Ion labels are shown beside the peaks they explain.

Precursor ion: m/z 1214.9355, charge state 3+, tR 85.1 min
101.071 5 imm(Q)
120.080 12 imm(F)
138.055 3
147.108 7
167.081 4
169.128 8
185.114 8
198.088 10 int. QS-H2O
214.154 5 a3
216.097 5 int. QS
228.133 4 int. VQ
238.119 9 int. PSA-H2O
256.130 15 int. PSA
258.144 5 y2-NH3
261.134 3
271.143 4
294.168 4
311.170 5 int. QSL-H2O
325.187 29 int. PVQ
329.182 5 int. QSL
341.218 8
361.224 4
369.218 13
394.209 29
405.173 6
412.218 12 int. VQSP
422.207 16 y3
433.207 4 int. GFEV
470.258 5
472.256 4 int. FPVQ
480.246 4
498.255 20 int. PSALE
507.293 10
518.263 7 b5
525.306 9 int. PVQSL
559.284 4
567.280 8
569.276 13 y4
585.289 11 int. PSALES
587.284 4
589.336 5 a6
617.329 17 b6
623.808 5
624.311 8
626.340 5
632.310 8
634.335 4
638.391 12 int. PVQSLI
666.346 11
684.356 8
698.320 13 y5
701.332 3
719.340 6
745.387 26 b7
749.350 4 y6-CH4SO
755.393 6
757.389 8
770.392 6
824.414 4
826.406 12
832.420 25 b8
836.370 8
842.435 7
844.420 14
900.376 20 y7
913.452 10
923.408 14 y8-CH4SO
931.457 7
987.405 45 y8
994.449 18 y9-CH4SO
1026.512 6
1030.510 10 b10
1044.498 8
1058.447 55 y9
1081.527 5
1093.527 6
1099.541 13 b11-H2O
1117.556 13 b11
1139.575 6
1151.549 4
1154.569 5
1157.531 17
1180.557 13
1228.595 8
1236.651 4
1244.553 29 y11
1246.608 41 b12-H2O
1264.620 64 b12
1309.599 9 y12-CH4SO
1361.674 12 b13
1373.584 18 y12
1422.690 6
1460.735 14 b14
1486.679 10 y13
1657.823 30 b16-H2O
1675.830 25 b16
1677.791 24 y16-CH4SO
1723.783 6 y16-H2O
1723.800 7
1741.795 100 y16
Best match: IAGFEVQSPTSFPVQSLIPSALESVASSDEFM[Oxidation]QK
ID confidence: 99%
Mods: oxidation on M32 | Theoretical neutral mass: 3641.7811 Da | Bonds covered: 20 of 33 | Residues the ladder does not order: I1-E5, P9-T10, Q15-S16, P19-A21, S24-V25, S28-D29, M32-K34

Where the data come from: The proteins had been digested by trypsin.